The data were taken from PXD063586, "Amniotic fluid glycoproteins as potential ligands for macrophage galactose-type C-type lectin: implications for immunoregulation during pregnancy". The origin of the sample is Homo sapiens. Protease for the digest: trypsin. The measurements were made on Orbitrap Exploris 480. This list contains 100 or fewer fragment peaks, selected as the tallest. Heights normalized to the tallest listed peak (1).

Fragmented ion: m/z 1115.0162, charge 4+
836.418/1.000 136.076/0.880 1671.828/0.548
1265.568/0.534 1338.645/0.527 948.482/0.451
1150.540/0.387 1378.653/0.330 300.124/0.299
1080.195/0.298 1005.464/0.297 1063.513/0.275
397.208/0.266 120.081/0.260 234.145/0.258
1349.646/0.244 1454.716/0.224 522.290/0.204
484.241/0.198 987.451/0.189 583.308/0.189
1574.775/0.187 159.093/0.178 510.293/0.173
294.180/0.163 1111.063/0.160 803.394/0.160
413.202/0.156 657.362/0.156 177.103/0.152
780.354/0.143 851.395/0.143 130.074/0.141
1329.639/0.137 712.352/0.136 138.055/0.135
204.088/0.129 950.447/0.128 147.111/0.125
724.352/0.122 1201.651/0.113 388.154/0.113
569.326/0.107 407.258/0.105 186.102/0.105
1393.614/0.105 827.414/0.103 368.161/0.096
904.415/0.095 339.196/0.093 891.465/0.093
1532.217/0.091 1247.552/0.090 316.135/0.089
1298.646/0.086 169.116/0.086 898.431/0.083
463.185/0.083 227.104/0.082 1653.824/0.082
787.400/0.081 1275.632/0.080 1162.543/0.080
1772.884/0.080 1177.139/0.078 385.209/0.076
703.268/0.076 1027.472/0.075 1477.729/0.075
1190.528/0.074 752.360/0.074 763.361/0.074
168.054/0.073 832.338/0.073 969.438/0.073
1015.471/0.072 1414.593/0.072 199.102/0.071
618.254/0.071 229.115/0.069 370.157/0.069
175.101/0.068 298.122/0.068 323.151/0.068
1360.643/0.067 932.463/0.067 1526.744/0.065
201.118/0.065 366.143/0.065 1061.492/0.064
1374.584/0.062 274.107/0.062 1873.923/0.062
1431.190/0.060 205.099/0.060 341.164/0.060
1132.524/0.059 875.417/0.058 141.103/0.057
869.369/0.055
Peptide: GFYPSDIAVEWESNGQPENNYK(+58.01)TTPPVLDSDGSFFLYSK (60%); something unlisted (40%)
Measured neutral mass: 4456.036 Da
Interpreted peaks:
imm. F: 120.081
imm. Y: 136.076
y1: 147.111
imm. W: 159.093
a2: 177.103
b2: 205.099
internal PE: 227.104
y2: 234.145
internal PPV: 294.180
b3: 368.161
y3: 397.208
internal PSDI: 413.202
internal YPSD: 463.185
internal PSDIA: 484.241
y4: 510.293
internal PPVLD: 522.290
internal PSDIAV: 583.308
internal PENNY: 618.254
y5: 657.362
a7: 752.360
b7: 780.354
y6-NH3: 787.400
y15-H2O²⁺: 827.414
y15²⁺: 836.418
b8: 851.395
y7: 891.465
y8: 948.482
b10-H2O: 1061.492
y9: 1063.513
y10-H2O: 1132.524
y10: 1150.540
y12-H2O: 1360.643
y12: 1378.653
b24²⁺: 1393.614
y13: 1477.729
y27²⁺: 1532.217
y14: 1574.775
y15-H2O: 1653.824
y15: 1671.828
y16: 1772.884
y17: 1873.923